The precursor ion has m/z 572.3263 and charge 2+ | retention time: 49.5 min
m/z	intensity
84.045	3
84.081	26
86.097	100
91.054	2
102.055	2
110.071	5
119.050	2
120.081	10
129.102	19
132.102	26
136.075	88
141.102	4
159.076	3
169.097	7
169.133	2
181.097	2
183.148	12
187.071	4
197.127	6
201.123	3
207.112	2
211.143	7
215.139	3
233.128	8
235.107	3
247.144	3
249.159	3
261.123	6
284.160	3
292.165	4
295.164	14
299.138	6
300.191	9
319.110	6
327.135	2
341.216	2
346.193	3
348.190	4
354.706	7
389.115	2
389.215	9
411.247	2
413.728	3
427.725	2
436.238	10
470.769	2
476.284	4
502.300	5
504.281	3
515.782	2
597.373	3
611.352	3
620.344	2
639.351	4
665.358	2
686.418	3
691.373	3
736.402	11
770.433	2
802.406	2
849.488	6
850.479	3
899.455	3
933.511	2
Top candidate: LPYKIAYYI
Reliability: confident, 99%
Other candidates: -
Mods: none
Chemical formula: C59H86N10O13
Error: +0.4 ppm
Intensity explained: 69%
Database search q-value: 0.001
From protein: Intermembrane lipid transfer protein VPS13A (VPS13A, Q96RL7)
Organism: Homo sapiens
Identified fragments:
imm. L/I 86.097
imm. Y 136.075
imm. K-NH3 84.081
y1 132.102
y2 295.164
a2 183.148
int PYKIAY 736.402
int PYK 389.215
int PY-CO 233.128
b2 211.143
b7 849.488
int PY 261.123
int YY-CO 299.138
b4 502.300
int YK 292.165
int IAY 348.190
int YKIA 476.284
int AY 235.107
b6 686.418
b5-H2O 597.373
int AY-CO 207.112
y6 770.433
int YY 327.135
y8++ 515.782
y7 933.511

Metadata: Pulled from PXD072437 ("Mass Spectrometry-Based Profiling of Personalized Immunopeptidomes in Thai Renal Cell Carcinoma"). The sample analysed here came from Homo sapiens. Sample details: material: kidney tumour tissue; clinical group: renal cell carcinoma; extract: HLA class I immunopeptides (W6/32 immunoprecipitation); fraction: 7. Note that the peptides were measured with no protease digestion. The instrument was Q Exactive HF.